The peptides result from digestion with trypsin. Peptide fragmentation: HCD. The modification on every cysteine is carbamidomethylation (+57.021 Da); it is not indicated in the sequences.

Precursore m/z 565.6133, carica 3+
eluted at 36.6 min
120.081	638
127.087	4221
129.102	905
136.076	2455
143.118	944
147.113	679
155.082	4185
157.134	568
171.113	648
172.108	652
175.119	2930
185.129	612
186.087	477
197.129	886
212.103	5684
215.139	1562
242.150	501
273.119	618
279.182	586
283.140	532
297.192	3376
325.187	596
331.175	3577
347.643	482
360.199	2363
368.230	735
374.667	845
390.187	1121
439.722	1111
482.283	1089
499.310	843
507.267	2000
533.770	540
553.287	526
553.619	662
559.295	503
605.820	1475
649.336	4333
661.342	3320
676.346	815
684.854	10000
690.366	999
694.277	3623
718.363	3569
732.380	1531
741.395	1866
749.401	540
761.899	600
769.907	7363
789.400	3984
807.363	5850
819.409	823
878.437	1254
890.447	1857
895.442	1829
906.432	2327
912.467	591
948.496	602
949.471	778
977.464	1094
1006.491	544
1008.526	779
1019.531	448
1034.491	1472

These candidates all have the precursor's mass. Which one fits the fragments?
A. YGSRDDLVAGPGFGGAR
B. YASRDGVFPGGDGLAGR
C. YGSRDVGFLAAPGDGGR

It is A, YGSRDDLVAGPGFGGAR.

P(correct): 99%
Peak labels:
  175.119 y1
  360.199 y4
  507.267 y5
  661.342 y7
  331.175 y7^2
  718.363 y8
  789.400 y9
  694.277 b6
  347.643 b6^2
  807.363 b7
  906.432 b8
  977.464 b9
  1034.491 b10
  878.437 a8
  949.471 a9
  1006.491 a10
  186.087 int. GGA
  283.140 int. AGPG
  120.081 immonium F
  136.076 immonium Y
Probably mixed in: GPGLASGQLYSYPARR (3+, m/z 564.97): b2 155.082, b3 212.103, b4 325.187, y4 499.310, y6 749.401, y7 912.467